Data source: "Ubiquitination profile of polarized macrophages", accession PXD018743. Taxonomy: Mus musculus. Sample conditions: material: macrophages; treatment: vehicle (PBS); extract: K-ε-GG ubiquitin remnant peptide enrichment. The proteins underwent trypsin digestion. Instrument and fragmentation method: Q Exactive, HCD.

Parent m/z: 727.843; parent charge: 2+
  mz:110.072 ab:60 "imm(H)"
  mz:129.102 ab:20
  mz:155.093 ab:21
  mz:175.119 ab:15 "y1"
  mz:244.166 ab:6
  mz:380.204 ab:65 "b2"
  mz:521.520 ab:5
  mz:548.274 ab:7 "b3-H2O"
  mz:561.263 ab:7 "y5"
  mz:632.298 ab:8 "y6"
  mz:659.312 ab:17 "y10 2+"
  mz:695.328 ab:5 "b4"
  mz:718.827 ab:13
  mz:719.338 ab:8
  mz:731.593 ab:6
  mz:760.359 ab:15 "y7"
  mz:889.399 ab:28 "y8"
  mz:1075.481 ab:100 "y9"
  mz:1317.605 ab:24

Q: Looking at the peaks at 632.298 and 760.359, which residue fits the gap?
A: Taking the difference yields 128.061, in agreement with glutamine (Q), residue mass 128.059.

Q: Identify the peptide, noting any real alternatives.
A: HK[GG]WEQAGEAER
How sure: secure, 99%

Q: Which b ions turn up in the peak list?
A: b2 and b4.

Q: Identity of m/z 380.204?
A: The peak at m/z 380.204 is b2: the first 2 residues (HK), charge 1+.

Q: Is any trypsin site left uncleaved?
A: There are none.